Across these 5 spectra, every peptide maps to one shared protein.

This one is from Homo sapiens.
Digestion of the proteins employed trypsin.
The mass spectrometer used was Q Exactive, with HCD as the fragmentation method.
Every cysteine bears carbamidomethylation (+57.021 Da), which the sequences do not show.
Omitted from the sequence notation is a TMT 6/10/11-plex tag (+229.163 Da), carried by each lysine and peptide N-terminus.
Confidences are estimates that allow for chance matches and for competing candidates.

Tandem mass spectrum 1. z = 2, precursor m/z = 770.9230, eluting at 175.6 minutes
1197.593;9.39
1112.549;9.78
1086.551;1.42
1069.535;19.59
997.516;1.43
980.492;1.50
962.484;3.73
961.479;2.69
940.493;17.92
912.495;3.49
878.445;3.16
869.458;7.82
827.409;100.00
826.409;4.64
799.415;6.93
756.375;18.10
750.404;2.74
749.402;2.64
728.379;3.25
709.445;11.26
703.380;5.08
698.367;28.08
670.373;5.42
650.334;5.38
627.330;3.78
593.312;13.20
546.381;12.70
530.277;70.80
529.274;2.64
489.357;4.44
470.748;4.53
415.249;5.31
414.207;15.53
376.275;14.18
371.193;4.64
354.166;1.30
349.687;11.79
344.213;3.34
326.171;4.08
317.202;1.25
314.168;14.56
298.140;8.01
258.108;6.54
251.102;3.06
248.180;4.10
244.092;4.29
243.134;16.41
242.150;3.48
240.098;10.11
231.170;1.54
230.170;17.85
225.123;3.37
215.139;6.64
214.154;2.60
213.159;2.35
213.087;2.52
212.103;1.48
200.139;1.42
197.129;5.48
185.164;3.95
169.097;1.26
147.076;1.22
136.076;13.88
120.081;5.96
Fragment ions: 827.409 b6, 530.277 b3, 698.367 b5, 1069.535 b8, 940.493 b7, 230.170 intact tag, 243.134 int. EL, 314.168 int. AEL, 240.098 int. EQ-H2O, 1197.593 b9, 298.140 int. PAE, 799.415 a6, 215.139 int. EL-CO, 258.108 int. EQ, 670.373 a5, 415.249 b2, 371.193 int. LEQ, 627.330 b4, 912.495 a7, 242.150 int. QI, 225.123 int. EL-H2O, 344.213 b1, 214.154 int. QI-CO, 213.087 int. DP, 213.159 y2-H2O, 231.170 y2, 169.097 int. PA
Interpretation: NADPAELEQIVL 0.99

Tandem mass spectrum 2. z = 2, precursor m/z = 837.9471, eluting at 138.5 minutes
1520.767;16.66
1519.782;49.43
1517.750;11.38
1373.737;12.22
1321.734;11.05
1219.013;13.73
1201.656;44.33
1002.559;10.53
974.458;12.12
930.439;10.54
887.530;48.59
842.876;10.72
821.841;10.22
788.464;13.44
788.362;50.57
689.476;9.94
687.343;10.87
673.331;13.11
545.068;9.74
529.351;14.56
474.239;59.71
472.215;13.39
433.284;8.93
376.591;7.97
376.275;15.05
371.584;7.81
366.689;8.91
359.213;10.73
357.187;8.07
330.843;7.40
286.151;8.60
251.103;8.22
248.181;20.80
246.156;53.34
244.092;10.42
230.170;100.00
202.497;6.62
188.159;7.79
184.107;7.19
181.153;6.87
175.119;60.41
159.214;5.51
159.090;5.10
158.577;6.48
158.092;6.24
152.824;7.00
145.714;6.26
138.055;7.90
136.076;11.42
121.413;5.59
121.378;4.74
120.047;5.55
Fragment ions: 230.170 intact tag, 175.119 y1, 474.239 b2, 788.362 b5, 887.530 y8, 1201.656 y11, 788.464 y7, 673.331 b4, 974.458 b7, 359.213 b1, 1002.559 y9, 286.151 y2-NH3, 158.092 y1-NH3
Interpretation: EDAQDVSLALTQR 0.99

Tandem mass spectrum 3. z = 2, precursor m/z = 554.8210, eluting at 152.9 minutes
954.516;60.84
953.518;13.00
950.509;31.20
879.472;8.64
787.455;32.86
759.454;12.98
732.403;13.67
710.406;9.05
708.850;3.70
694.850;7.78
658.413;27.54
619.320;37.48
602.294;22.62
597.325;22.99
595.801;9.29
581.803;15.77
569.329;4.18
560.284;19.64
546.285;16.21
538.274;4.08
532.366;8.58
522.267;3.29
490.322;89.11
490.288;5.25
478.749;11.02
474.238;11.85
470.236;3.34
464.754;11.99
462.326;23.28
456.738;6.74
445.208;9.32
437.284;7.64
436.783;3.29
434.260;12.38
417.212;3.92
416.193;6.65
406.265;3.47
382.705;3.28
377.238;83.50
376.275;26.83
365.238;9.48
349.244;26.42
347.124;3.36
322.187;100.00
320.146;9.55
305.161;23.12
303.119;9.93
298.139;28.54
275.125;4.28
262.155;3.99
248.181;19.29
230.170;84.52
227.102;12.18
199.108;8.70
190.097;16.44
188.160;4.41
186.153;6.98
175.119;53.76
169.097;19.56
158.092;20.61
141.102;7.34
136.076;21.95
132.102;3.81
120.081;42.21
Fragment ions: 322.187 y2, 490.322 b2, 230.170 intact tag, 377.238 b1, 175.119 y1, 120.081 imm(F), 619.320 y5, 787.455 b5, 298.139 int. PAE, 658.413 b4, 349.244 a1, 462.326 a2, 305.161 y2-NH3, 602.294 y5-NH3, 158.092 y1-NH3, 169.097 int. PA, 732.403 y6, 445.208 int. PAEF, 141.102 int. PA-CO, 522.267 y4
Interpretation: FIPAEFR 0.99

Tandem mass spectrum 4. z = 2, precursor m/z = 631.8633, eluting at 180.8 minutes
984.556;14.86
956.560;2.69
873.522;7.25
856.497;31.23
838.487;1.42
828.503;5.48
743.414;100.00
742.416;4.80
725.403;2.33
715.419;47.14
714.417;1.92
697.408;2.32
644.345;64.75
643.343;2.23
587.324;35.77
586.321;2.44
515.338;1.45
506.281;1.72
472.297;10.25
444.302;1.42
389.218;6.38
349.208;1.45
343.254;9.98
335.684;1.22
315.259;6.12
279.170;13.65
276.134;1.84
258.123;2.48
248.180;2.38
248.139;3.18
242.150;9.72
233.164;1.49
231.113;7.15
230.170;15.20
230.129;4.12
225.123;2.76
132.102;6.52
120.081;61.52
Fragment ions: 743.414 b5, 644.345 b4, 120.081 imm(F), 715.419 a5, 587.324 b3, 856.497 b6, 230.170 intact tag, 984.556 b7, 279.170 y2, 472.297 b2, 343.254 b1, 242.150 int. LQ, 132.102 y1, 389.218 y3-H2O, 315.259 a1, 828.503 a6, 248.139 int. QF-CO, 956.560 a7, 725.403 b5-H2O, 276.134 int. QF, 838.487 b6-H2O, 444.302 a2
Interpretation: IEDGVLQFL 0.99

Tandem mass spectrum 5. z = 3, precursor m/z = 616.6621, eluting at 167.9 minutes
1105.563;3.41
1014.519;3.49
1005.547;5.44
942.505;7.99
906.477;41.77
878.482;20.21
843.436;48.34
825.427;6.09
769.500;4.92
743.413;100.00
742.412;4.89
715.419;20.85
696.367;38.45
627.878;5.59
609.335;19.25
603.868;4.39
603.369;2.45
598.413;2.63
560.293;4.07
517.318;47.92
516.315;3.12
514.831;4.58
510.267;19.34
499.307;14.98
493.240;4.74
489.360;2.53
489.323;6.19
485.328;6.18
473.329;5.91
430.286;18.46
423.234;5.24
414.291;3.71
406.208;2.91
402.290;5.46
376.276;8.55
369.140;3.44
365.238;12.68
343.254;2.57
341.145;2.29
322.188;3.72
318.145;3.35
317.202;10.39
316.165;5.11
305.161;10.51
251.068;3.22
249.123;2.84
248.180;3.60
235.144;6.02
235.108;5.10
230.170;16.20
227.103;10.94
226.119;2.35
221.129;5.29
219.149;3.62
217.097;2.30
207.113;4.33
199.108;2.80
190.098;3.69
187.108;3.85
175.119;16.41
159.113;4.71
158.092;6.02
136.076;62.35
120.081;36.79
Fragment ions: 743.413 b5, 136.076 imm(Y), 843.436 y7, 517.318 b3, 906.477 b6, 696.367 y6, 120.081 imm(F), 715.419 a5, 878.482 a6, 510.267 y4, 609.335 y5, 430.286 b2, 175.119 y1, 230.170 intact tag, 499.307 b3-H2O, 227.103 int. PE, 305.161 y2-NH3, 317.202 b1, 942.505 y8, 489.323 a3, 825.427 y7-H2O, 158.092 y1-NH3, 402.290 a2, 1005.547 b7, 221.129 int. TF-CO, 423.234 y3, 235.108 int. FS, 493.240 y4-NH3, 159.113 int. SV-CO, 207.113 int. FS-CO, 187.108 int. SV, 322.188 y2, 1105.563 y9, 406.208 y3-NH3, 249.123 int. TF, 199.108 int. PE-CO, 217.097 int. FS-H2O
Interpretation: SLSPEYVFSVSTFR 0.99

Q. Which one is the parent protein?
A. Collagen alpha-3(VI) chain (COL6A3, P12111).